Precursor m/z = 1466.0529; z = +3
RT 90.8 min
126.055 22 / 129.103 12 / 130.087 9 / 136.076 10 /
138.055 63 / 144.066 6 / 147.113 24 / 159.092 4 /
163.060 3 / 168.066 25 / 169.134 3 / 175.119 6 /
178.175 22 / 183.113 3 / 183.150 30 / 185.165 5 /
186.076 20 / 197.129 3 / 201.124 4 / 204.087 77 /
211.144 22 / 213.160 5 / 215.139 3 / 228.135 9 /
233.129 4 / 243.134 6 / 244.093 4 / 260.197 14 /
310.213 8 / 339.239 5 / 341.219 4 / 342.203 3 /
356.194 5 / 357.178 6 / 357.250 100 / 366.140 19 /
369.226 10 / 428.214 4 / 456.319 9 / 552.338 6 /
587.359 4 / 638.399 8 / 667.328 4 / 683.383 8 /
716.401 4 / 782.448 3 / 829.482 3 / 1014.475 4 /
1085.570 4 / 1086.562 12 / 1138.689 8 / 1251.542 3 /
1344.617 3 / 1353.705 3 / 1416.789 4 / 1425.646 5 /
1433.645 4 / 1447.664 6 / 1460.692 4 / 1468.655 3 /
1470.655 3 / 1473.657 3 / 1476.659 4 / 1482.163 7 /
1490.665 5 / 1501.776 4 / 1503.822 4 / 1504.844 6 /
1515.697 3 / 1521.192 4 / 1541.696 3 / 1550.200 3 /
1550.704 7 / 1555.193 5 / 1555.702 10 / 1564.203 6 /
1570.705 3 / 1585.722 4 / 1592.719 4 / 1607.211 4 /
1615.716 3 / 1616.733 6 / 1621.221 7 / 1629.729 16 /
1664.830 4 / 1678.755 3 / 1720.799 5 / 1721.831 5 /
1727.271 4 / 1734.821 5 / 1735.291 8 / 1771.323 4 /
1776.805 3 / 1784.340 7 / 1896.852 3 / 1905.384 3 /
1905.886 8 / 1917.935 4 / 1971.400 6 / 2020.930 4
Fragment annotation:
147.113	y1 +K
260.197	y2 +L
357.250	y3 +P
456.319	y4 +V
587.359	y5 +M
716.401	y6 +E
829.482	y7 +L
1138.689	y10 +PIV
1416.789	y12 +FM
1503.822	y13 +S
228.135	b2 +LN
357.178	b3 +Q(+0.98)
428.214	b4 +A
1086.562	b10
1353.705	b13 +PGL
1490.665	b27²⁺
1564.203	b28²⁺ +F
1629.729	b29²⁺ +M
1734.821	b31²⁺ +PI
1784.340	b32²⁺ +V
1905.384	b34²⁺ +LE
129.103	y1-H2O
130.087	y1-NH3
339.239	y3-H2O
1482.163	b27-NH3²⁺
1555.193	b28-H2O²⁺
1555.702	b28-NH3²⁺
1621.221	b29-NH3²⁺
1896.852	b34-NH3²⁺
310.213	internal PIV
342.203	internal VLE
552.338	internal PIVLE
683.383	internal PIVLEM
136.076	immonium Y
1905.886	b34²⁺+i
Leading candidate: LNQ(+0.98)ATVTSNRPGLFYGQC(+57.02)SEIC(+57.02)GSNHSFMPIVLEMVPLK, probability 80%

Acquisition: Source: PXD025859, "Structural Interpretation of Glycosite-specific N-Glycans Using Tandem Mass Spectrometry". Conditions of this sample: organism: Mus musculus; material: brain; treatment: sialidase. Proteolysis: trypsin. Instrument and fragmentation method: Orbitrap Fusion Lumos, HCD.